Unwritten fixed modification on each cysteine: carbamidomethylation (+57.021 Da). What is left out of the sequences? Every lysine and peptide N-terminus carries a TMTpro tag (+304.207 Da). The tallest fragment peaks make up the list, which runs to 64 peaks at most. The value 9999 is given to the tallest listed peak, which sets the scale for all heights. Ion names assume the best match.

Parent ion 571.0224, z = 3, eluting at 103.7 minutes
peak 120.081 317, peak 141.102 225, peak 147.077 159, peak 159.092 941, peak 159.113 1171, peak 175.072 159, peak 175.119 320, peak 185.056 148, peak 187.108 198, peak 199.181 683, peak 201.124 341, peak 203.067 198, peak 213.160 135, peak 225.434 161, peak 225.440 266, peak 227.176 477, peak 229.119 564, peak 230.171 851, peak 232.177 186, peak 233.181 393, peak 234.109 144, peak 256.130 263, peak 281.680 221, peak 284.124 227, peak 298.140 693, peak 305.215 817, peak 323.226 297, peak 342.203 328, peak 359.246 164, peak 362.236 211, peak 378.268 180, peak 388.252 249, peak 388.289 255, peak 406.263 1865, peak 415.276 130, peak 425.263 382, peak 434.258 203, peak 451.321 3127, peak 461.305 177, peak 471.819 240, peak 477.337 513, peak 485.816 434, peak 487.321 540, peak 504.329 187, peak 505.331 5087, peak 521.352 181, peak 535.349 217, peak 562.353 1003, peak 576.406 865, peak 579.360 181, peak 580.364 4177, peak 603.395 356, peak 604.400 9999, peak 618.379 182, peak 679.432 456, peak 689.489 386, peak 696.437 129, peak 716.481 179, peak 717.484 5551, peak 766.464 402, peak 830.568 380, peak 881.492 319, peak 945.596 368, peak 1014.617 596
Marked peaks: 451.321 (y1 +K) | 580.364 (y2 +E) | 679.432 (y3 +V) | 766.464 (y4 +S) | 881.492 (y5 +D) | 406.263 (b1 +T) | 505.331 (b2 +V) | 604.400 (b3 +V) | 717.484 (b4 +L) | 830.568 (b5 +L) | 945.596 (b6 +D) | 562.353 (y2-H2O) | 281.680 (y2-H2O(2+)) | 487.321 (b2-H2O) | 1014.617 (b7-H2O) | 378.268 (a1) | 477.337 (a2) | 576.406 (a3) | 689.489 (a4) | 159.113 (SV-CO internal) | 175.072 (DS-CO internal) | 185.056 (DS-H2O internal) | 187.108 (SV internal) | 199.181 (LL-CO internal) | 201.124 (LD-CO internal) | 203.067 (DS internal) | 213.160 (VL internal) | 227.176 (LL internal) | 229.119 (LD internal) | 342.203 (LLD internal) | 305.215 (whole tag)
Likeliest peptide: TVVLLDSVEK
Match confidence: confident
Molecular formula: C65[13C]14H137N13[15N]4O23; Explained intensity: 81%; Cleavages seen: 9 of 9; Residues the ladder does not order: none

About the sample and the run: The sample originates from Rattus norvegicus. The sample: material: whole brain. The proteins underwent trypsin digestion. MS/MS on Orbitrap Fusion, fragmentation by HCD.